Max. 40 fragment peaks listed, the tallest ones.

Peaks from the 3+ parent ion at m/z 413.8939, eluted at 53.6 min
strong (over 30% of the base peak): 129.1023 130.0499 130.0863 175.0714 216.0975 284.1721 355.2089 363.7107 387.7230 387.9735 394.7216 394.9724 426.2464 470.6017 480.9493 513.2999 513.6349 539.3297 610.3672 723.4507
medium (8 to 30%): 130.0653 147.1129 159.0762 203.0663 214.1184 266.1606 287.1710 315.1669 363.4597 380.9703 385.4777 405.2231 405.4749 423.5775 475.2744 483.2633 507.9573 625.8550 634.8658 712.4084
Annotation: {"147.1129": "y1 +K", "284.1721": "y2 +H", "355.2089": "y3 +A", "426.2464": "y4 +A", "539.3297": "y5 +L", "610.3672": "y6 +A", "723.4507": "y7 +I", "203.0663": "b2 +DS", "129.1023": "y1-H2O", "130.0863": "y1-NH3", "266.1606": "y2-H2O", "175.0714": "a2", "214.1184": "int. GGV", "216.0975": "int. TGG", "315.1669": "int. TGGV"}
Candidates, best first: {"DSTGGVIALAAHK": "99%"}
Precursor error: -1.6 ppm | Protein match: Zinc finger protein 254-like (LOC113493017, A0A7E5VE95) | Position in protein: 206-218 | Neutral mass: 1238.660 Da

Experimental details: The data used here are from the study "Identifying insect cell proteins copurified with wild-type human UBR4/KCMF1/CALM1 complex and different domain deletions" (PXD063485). The sample comes from Trichoplusia ni. The sample: strain: High Five cells; material: purified recombinant human UBR4/KCMF1/CALM1 complex with copurified insect proteins; extract: HisTrap affinity and size-exclusion purification. Digestion was done with trypsin. Instrument and fragmentation method: Orbitrap Exploris 480, HCD.